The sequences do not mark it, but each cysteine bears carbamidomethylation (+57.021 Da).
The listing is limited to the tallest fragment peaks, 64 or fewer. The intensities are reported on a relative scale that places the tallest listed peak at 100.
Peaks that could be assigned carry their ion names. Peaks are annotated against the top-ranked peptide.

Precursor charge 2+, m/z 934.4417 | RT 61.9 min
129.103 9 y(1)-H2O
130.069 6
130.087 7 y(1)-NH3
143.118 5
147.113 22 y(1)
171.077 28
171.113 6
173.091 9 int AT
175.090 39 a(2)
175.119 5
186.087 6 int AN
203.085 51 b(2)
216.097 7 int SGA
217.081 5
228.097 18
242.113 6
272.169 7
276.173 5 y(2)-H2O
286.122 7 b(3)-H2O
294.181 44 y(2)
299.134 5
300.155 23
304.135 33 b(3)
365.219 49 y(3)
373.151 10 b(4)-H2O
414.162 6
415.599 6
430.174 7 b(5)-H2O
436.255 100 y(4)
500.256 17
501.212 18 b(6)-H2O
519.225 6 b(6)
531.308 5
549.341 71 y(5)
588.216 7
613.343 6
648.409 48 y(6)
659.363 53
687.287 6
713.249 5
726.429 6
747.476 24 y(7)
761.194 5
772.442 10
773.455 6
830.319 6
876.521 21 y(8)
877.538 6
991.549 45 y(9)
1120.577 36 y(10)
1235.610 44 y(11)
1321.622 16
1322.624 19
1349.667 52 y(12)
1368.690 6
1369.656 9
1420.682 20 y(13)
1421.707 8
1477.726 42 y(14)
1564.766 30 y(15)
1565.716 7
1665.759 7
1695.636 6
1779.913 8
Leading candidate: MATSGANDEDEVVIAAFK
Conf.: 99%
Modified residues: none
Molecular formula: C79H126N20O30S
Theoretical neutral mass: 1866.8669 Da
Backbone bonds with an ion: 16 of 17
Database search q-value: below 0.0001

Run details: The specimen is from Drosophila melanogaster. The sample: material: flight muscle. Proteins were cut into peptides with trypsin. For these measurements the instrument was Q Exactive HF and fragmentation was done by HCD.